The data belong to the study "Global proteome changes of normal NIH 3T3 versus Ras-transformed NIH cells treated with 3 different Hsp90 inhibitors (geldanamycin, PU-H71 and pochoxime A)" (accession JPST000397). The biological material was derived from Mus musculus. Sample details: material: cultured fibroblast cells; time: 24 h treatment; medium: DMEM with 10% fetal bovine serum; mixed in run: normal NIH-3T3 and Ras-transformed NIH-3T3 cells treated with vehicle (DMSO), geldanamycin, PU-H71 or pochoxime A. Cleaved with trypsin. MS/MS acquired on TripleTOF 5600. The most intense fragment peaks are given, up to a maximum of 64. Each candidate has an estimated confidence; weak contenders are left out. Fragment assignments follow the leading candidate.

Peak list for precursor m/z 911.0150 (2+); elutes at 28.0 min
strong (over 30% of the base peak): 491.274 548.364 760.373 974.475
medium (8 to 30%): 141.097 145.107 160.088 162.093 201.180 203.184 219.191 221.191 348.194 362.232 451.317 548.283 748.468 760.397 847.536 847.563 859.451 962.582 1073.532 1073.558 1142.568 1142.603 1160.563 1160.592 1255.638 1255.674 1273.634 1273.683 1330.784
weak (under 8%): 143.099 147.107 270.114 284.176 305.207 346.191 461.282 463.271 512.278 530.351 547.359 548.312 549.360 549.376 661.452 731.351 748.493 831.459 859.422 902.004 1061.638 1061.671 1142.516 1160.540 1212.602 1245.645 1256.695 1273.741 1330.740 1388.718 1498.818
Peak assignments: 451.317: y1 +K(itraq8) | 548.364: y2 +P | 661.452: y3 +L | 748.493: y4 +S | 847.563: y5 +V | 962.582: y6 +D | 1061.638: y7 +V | 1273.741: y9 +PD | 1330.740: y10 +G | 362.232: b1 +(itraq8)-G | 491.274: b2 +E | 760.373: b5 +GPD | 859.451: b6 +V | 974.475: b7 +D | 1073.532: b8 +V | 1160.563: b9 +S | 1273.634: b10 +L | 1256.695: y9-NH3 | 1142.568: b9-H2O | 1255.638: b10-H2O | 902.004: parent-H2O 2+
Potential peptides:
  (itraq8)-GEGPDVDVSLPK(itraq8)	confident
Modifications: an iTRAQ 8-plex tag on the N-terminus and an iTRAQ 8-plex tag on K12
Chemical formula: C66[13C]14H133N19[15N]2O26
Calculated monoisotopic mass: 1820.0141 Da
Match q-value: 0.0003
Protein's organism: Mus musculus